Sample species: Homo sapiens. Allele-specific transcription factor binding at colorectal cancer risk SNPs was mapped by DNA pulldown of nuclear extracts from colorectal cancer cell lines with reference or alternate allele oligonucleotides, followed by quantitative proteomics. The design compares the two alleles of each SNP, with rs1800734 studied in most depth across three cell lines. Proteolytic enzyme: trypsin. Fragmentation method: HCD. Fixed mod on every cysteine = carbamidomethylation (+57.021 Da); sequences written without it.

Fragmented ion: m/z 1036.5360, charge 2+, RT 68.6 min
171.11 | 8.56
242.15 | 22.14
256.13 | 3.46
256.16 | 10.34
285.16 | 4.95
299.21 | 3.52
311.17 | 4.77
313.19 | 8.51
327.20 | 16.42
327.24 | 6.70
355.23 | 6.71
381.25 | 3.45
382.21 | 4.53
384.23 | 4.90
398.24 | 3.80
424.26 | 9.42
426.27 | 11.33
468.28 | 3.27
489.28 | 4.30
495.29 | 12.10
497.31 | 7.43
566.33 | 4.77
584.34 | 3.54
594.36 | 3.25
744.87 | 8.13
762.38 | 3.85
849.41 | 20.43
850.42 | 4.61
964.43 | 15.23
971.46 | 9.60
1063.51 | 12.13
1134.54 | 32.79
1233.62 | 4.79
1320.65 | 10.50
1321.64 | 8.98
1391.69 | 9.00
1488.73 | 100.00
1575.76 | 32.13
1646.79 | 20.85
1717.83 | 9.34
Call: VAALAASPASVAVDSGSELNSR (99%)
Modified residues: none
Calculated monoisotopic mass: 2071.0546 Da
Precursor mass error: +1.4 ppm
Taxon: Homo sapiens
Stretches of unproven order: V1-A2, G16-E18, L19-R22
Peak annotations:
489.28  y4
762.38  y7 +GSE
849.41  y8 +S
964.43  y9 +D
1063.51  y10 +V
1134.54  y11 +A
1233.62  y12 +V
1320.65  y13 +S
1391.69  y14 +A
1488.73  y15 +P
744.87  y15^2
1575.76  y16 +S
1646.79  y17 +A
1717.83  y18 +A
171.11  b2 +VA
242.15  b3 +A
355.23  b4 +L
426.27  b5 +A
497.31  b6 +A
584.34  b7 +S
850.42  y18-H2O^2
566.33  b7-H2O
327.24  a4
256.13  internal ASP
256.16  internal AAL
327.20  internal AALA